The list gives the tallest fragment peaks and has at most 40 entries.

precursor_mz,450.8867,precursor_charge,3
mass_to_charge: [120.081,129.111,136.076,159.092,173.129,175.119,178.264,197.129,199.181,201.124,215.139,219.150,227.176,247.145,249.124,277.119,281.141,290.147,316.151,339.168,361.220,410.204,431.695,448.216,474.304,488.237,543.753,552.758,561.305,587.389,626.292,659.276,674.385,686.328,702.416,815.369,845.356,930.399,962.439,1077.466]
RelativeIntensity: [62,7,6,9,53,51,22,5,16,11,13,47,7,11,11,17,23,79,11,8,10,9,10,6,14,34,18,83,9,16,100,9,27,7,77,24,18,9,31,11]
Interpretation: VFEIWDRDDR
Match confidence: almost certain, 99%
Alternative assignments: none in contention
Modified residues: none; Monoisotopic mass: 1349.6364 Da; Mass error: +1.4 ppm; Share of listed intensity explained: 59%; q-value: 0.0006; Stretches of unproven order: W5-D6, R7-D8
Marked peaks:
120.081  immonium F
159.092  immonium W
175.119  y1
219.150  a2
247.145  b2
249.124  FE-CO internal
277.119  FE internal
281.141  y4++
290.147  y2
431.695  y6++
488.237  y7++
543.753  y8-H2O++
552.758  y8++
626.292  y9++
659.276  y5-NH3
845.356  y6-NH3
Apparently also in the isolation window: SIDLLVSR (2+, m/z 451.77): b2 201.124, b3 316.151, y3 361.220, y4 474.304, y5 587.389, y6 702.416

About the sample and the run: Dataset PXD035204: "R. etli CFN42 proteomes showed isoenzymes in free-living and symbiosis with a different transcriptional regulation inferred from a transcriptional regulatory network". This one is from Rhizobium etli CFN 42. Recorded for this sample: strain: CFN42; material: free-living cells; setting: free-living culture; time: 6 h growth; medium: minimal medium with ammonium chloride and succinate. Digestion enzyme: trypsin. Mass spectrometer: LTQ. Fragmentation method: HCD.